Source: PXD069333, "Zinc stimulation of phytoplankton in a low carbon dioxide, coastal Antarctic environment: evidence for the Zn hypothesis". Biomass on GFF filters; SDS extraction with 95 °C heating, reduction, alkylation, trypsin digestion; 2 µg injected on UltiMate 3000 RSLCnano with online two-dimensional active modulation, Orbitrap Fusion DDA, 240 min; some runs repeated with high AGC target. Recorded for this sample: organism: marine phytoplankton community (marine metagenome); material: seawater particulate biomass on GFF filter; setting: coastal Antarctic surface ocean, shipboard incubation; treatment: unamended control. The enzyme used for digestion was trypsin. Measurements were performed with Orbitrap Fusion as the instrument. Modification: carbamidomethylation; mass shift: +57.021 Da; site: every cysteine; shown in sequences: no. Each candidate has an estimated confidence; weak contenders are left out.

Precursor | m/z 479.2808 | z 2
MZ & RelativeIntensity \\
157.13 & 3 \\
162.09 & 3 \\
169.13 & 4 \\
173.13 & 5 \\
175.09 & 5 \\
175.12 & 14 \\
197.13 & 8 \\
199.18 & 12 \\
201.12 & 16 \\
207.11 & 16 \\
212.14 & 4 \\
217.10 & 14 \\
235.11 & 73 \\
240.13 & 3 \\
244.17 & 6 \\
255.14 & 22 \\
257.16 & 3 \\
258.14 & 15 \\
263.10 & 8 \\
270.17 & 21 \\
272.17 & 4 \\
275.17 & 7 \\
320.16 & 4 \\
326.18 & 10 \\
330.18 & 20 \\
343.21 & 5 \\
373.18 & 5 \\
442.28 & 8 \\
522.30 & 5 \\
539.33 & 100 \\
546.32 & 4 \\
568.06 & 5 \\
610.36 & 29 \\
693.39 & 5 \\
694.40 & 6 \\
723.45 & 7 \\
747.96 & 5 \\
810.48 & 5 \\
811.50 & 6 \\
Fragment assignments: 169.13 = int. PV-CO | 173.13 = int. SL-CO | 175.12 = y1 | 197.13 = int. PV | 201.12 = int. SL | 207.11 = a2 | 217.10 = b2-H2O | 235.11 = b2 | 255.14 = y2-NH3 | 270.17 = y5(2+) | 272.17 = y2 | 326.18 = y3-NH3 | 330.18 = b3-H2O | 343.21 = y3 | 442.28 = y4 | 522.30 = y5-NH3 | 539.33 = y5 | 610.36 = y6 | 723.45 = y7 | 810.48 = y8
Proposed peptide: FSLAPVAPR, probability 0.99
Modified residues: none | Calculated mass: 956.5444 Da | Intensity explained: 78% | Observed mass: 956.547 Da